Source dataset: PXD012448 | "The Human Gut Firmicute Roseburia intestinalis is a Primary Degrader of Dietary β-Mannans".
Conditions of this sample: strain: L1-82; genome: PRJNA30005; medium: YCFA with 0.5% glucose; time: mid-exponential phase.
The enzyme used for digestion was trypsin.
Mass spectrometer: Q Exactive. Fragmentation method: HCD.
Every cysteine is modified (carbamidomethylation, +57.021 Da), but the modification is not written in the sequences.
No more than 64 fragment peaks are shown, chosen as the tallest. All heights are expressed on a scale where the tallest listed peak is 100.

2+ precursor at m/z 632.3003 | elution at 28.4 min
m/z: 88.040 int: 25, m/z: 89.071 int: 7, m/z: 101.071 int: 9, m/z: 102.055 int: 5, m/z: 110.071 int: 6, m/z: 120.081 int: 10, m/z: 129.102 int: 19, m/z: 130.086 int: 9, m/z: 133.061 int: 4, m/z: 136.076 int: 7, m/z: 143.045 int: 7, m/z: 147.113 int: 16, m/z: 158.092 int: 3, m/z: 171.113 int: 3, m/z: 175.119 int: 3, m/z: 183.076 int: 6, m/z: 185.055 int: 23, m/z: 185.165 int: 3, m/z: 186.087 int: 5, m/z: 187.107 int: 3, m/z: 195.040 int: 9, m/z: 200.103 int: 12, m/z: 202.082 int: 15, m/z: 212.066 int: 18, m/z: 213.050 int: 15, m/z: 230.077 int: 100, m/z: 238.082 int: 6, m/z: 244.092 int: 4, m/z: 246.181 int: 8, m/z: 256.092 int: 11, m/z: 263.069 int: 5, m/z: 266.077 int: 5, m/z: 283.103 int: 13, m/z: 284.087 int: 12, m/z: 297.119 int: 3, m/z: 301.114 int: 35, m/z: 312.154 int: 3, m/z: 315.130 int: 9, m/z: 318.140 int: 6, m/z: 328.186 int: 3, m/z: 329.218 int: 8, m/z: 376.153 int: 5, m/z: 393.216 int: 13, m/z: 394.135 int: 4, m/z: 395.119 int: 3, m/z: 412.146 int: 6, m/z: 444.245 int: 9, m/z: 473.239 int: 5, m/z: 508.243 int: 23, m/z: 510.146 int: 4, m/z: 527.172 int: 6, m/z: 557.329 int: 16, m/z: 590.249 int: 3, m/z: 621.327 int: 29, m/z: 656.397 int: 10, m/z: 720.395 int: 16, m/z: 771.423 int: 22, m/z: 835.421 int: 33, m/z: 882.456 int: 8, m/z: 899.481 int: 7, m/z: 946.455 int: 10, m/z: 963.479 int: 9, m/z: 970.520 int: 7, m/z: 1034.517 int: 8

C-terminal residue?
Lysine, i.e. K.

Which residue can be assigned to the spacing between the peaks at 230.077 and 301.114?
The observed gap, 71.037, agrees with the residue mass of alanine (A), 71.037.

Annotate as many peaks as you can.
| m/z | ion |
|---|---|
| 147.113 | y1 +K |
| 246.181 | y2 +V |
| 393.216 | y3 +M(+15.99) |
| 508.243 | y4 +D |
| 621.327 | y5 +L |
| 720.395 | y6 +V |
| 835.421 | y7 +D |
| 963.479 | y8 +Q |
| 1034.517 | y9 +A |
| 230.077 | b2 +DN |
| 301.114 | b3 +A |
| 129.102 | y1-H2O |
| 130.086 | y1-NH3 |
| 329.218 | y3-CH4SO |
| 444.245 | y4-CH4SO |
| 557.329 | y5-CH4SO |
| 656.397 | y6-CH4SO |
| 771.423 | y7-CH4SO |
| 899.481 | y8-CH4SO |
| 946.455 | y8-NH3 |
| 473.239 | y8-H2O²⁺ |
| 970.520 | y9-CH4SO |
| 212.066 | b2-H2O |
| 213.050 | b2-NH3 |
| 283.103 | b3-H2O |
| 284.087 | b3-NH3 |
| 412.146 | b4-NH3 |
| 527.172 | b5-NH3 |
| 88.040 | a1 |
| 202.082 | a2 |
| 158.092 | internal NA-CO |
| 186.087 | internal NA |
| 200.103 | internal AQ |
| 244.092 | internal QD |
| 263.069 | internal DM(+15.99) |
| 315.130 | internal AQD |
| 328.186 | internal DVL |
| 376.153 | internal LDM(+15.99) |
| 101.071 | imm(Q) |

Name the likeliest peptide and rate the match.
DNAQDVLDM(+15.99)VK, probability 0.99

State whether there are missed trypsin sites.
None were missed.

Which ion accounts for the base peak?
Identity of m/z 230.077: b2 - the first 2 residues (DN), charge 1+.